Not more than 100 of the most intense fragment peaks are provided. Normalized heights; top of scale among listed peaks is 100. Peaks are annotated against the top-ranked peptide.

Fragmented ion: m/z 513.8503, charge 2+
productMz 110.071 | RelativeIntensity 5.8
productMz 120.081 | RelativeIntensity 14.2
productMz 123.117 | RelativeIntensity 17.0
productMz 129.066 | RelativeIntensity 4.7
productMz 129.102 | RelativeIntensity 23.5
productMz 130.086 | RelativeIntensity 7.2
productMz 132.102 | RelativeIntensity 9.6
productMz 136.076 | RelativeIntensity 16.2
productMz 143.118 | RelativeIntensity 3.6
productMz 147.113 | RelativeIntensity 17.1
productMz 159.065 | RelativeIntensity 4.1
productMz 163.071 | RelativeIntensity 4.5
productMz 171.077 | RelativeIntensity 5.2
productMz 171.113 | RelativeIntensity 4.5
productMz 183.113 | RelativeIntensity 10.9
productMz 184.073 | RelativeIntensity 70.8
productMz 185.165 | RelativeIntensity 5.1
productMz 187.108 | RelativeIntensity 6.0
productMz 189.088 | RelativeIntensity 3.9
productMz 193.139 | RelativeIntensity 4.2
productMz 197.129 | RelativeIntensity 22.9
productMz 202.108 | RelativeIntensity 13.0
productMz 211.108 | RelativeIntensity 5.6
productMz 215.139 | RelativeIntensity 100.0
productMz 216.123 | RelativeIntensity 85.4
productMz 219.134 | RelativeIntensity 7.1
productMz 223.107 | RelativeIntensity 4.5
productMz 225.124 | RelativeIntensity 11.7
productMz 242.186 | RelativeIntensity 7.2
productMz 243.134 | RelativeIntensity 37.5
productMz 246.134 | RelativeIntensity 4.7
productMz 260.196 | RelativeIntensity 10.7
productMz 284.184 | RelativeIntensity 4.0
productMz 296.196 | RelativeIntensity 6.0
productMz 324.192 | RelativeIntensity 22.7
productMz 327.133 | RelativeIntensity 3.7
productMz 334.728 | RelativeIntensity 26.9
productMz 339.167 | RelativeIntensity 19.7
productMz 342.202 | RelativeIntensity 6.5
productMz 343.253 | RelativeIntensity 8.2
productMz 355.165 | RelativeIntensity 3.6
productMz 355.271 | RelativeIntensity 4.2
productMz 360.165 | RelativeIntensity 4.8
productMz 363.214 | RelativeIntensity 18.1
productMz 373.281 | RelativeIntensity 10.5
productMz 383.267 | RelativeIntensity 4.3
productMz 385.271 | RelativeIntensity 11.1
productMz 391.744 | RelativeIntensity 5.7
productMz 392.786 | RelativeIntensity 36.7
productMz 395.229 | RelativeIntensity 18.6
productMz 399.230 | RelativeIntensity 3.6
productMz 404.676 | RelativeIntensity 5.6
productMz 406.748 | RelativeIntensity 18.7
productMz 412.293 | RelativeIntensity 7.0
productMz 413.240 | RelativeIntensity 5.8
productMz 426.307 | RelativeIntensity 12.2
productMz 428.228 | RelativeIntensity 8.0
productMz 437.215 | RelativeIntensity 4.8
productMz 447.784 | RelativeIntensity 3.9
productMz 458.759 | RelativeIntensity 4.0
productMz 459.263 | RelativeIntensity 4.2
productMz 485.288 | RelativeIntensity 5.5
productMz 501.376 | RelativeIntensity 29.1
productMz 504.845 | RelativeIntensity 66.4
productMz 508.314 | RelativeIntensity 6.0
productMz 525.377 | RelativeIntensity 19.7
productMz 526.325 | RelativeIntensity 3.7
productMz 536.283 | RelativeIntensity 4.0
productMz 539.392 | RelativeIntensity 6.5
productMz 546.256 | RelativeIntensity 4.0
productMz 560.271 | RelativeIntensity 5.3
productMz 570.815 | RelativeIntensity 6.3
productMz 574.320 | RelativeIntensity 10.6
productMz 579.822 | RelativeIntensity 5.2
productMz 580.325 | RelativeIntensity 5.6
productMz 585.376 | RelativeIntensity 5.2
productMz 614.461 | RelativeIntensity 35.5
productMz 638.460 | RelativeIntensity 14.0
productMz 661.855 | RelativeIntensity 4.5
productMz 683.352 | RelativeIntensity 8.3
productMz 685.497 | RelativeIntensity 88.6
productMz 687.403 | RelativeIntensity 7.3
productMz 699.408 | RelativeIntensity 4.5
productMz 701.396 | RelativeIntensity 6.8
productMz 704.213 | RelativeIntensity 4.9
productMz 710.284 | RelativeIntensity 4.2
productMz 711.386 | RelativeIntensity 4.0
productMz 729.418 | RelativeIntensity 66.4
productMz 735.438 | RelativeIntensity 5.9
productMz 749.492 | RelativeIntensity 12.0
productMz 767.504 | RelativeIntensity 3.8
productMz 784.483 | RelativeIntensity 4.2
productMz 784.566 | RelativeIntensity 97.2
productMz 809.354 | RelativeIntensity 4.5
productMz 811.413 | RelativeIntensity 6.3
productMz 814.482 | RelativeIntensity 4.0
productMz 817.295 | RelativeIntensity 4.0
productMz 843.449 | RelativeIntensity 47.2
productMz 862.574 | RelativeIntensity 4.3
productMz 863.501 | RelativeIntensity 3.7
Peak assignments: 147.11 is y1, 260.20 is y2, 373.28 is y3, 501.38 is y4, 614.46 is y5, 685.50 is y6, 343.25 is y6²⁺, 784.57 is y7, 392.79 is y7²⁺, 243.13 is b2, 342.20 is b3, 413.24 is b4, 526.33 is b5, 767.50 is b7, 129.10 is y1-H2O, 130.09 is y1-NH3, 242.19 is y2-H2O, 355.27 is y3-H2O, 225.12 is b2-H2O, 324.19 is b3-H2O, 395.23 is b4-H2O, 508.31 is b5-H2O, 749.49 is b7-H2O, 862.57 is b8-H2O, 215.14 is a2, 504.85 is prec-H2O²⁺, 143.12 is VA-CO internal, 171.11 is VA internal, 412.29 is VAIK internal, 426.31 is AIKI internal
Peptide: EIVAIKILK
Confidence: weak
Also possible: ELVAIKIIK (very weak)
Neutral mass: 1025.686 Da

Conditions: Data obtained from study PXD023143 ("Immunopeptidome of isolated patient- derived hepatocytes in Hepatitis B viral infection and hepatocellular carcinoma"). The material is from Homo sapiens. Experimental condition: extract: HLA-I bound peptides (immunoprecipitation). Digestion: none; peptides measured without protease treatment. Instrument: Orbitrap Fusion Lumos (fragmentation by HCD).